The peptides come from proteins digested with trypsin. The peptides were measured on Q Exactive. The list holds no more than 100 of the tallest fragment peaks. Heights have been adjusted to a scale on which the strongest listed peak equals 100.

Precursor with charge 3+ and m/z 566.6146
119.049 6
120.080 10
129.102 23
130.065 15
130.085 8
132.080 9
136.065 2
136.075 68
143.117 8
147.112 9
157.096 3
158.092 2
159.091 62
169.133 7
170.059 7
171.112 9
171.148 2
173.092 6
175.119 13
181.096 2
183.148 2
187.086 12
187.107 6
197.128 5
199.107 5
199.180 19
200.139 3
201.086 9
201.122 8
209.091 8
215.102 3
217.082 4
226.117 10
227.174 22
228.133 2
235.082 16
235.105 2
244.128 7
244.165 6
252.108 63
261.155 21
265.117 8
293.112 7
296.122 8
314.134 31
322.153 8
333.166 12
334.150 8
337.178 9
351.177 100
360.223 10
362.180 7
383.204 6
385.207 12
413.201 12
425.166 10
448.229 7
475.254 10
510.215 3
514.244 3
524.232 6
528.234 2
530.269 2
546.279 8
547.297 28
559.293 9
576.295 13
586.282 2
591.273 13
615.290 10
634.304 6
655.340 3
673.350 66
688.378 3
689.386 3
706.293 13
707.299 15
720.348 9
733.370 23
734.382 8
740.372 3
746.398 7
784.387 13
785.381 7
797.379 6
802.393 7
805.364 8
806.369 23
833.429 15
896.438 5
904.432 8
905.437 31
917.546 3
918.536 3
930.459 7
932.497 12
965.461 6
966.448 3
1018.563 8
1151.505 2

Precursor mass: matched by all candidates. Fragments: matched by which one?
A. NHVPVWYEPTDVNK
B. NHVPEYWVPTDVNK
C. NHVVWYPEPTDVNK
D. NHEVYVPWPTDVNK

A. Counting the matched b and y ions gives 15 for A, 10 for B, 11 for C and 8 for D.

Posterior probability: 0.99
Fragment assignments:
351.18  b3
136.08  imm(Y)
673.35  y6
252.11  b2
159.09  imm(W)
314.13  PTD internal
547.30  b5
129.10  y1-H2O
733.37  b6
261.16  y2
235.08  b2-NH3
576.30  y5
784.39  y7-H2O
413.20  PTDV internal
333.17  b3-H2O
360.22  y3
475.25  y4
171.11  PT-CO internal
147.11  y1
337.18  y6(2+)
296.12  PTD-H2O internal
265.12  YE-CO internal
130.09  y1-NH3
334.15  b3-NH3
244.13  y2-NH3
802.39  y7
448.23  b4
169.13  VP-CO internal
293.11  YE internal
383.20  PVW internal
187.11  DV-CO internal
965.46  y8
197.13  VP internal
199.11  PT internal
896.44  b7
217.08  TD internal
215.10  DV internal
655.34  y6-H2O
181.10  PT-H2O internal
530.27  b5-NH3
Probable second peptide in the scan: LLVVDAETDR, 2+, precursor 565.81. Ions: y1 175.12, b2 227.17, y5 591.27, y6 706.29, y7 805.36, y8 904.43